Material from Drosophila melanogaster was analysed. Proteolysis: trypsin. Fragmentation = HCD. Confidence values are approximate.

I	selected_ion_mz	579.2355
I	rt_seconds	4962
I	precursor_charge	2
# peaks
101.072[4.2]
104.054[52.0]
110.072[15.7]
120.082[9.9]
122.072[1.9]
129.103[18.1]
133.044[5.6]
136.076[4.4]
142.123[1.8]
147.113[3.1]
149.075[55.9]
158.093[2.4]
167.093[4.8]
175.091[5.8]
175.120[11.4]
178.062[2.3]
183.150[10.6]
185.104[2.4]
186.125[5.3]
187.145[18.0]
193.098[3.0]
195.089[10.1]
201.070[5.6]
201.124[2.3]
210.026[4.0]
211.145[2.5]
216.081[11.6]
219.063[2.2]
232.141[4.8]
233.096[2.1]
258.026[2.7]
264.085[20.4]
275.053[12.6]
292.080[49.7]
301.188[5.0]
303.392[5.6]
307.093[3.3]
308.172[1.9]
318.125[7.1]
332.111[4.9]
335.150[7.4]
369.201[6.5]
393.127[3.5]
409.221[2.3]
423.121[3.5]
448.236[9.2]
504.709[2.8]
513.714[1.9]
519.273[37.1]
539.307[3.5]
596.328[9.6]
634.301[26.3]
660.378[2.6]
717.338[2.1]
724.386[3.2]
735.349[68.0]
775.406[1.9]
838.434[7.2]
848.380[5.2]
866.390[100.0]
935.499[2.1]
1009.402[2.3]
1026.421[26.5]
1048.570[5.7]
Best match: MC(cam)MTDALC(cam)R [99%]
Modifications: carbamidomethylation on C2 and carbamidomethylation on C8
Chemical formula: C43H76N14O15S4
Theoretical neutral mass: 1156.4497 Da
Intensity explained: 61%
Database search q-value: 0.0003
Observed mass: 1156.456 Da
Explained peaks: 866.390 -> y7+, 735.349 -> y6+, 104.054 -> imm. M, 292.080 -> b2+, 519.273 -> y4+, 1026.421 -> y8+, 634.301 -> y5+, 264.085 -> a2+, 175.120 -> y1+, 448.236 -> y3+, 335.150 -> y2+, 318.125 -> y2-NH3+, 133.044 -> imm. C(cam), 848.380 -> y7-H2O+, 393.127 -> internal C(cam)MT, 423.121 -> b3+, 504.709 -> y8-H2O++, 158.093 -> y1-NH3+, 1009.402 -> y8-NH3+, 233.096 -> internal MT, 717.338 -> y6-H2O+, 513.714 -> y8++